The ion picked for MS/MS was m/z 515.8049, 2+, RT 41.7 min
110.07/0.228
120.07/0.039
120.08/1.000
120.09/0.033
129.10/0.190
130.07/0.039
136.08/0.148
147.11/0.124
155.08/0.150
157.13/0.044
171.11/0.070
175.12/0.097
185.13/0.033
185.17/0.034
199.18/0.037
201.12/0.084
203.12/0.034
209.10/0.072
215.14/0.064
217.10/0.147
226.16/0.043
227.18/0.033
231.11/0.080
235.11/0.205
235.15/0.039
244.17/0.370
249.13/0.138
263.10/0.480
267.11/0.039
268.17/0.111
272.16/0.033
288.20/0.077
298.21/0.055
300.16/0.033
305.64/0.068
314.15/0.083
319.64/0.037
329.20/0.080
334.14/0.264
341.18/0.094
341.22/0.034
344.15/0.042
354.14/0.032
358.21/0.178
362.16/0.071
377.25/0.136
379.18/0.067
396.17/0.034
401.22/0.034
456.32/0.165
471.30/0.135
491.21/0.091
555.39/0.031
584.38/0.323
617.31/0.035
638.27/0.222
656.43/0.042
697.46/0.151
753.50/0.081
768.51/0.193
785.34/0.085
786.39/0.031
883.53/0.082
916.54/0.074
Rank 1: FDAILINPK 99%
Molecular formula: C49H79N11O13
Calculated mass: 1029.5859 Da
Precursor error: +9.1 ppm
Matched intensity: 55%
Bonds covered: 8 of 8
Protein match: Guanine deaminase (GDA, Q9Y2T3)
Residues: 395-403
Residues whose order the peaks leave open: none
Peak annotations:
110.07/0.228 ?
120.07/0.039 ?
120.08/1.000 imm F
120.09/0.033 ?
129.10/0.190 y1-H2O
130.07/0.039 ?
136.08/0.148 ?
147.11/0.124 y1
155.08/0.150 ?
157.13/0.044 int. AI-CO
171.11/0.070 ?
175.12/0.097 ?
185.13/0.033 int. AI
185.17/0.034 ?
199.18/0.037 int. IL-CO
201.12/0.084 ?
203.12/0.034 ?
209.10/0.072 ?
215.14/0.064 ?
217.10/0.147 ?
226.16/0.043 y2-H2O
227.18/0.033 int. IL
231.11/0.080 ?
235.11/0.205 a2
235.15/0.039 ?
244.17/0.370 y2
249.13/0.138 ?
263.10/0.480 b2
267.11/0.039 ?
268.17/0.111 ?
272.16/0.033 ?
288.20/0.077 ?
298.21/0.055 ?
300.16/0.033 int. DAI
305.64/0.068 ?
314.15/0.083 ?
319.64/0.037 ?
329.20/0.080 ?
334.14/0.264 b3
341.18/0.094 y3-NH3
341.22/0.034 int. LIN
344.15/0.042 ?
354.14/0.032 ?
358.21/0.178 y3
362.16/0.071 ?
377.25/0.136 ?
379.18/0.067 ?
396.17/0.034 ?
401.22/0.034 ?
456.32/0.165 ?
471.30/0.135 y4
491.21/0.091 ?
555.39/0.031 ?
584.38/0.323 y5
617.31/0.035 ?
638.27/0.222 ?
656.43/0.042 ?
697.46/0.151 y6
753.50/0.081 ?
768.51/0.193 y7
785.34/0.085 ?
786.39/0.031 ?
883.53/0.082 y8
916.54/0.074 ?

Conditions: Sample source (organism): Homo sapiens. Fragmentation by HCD.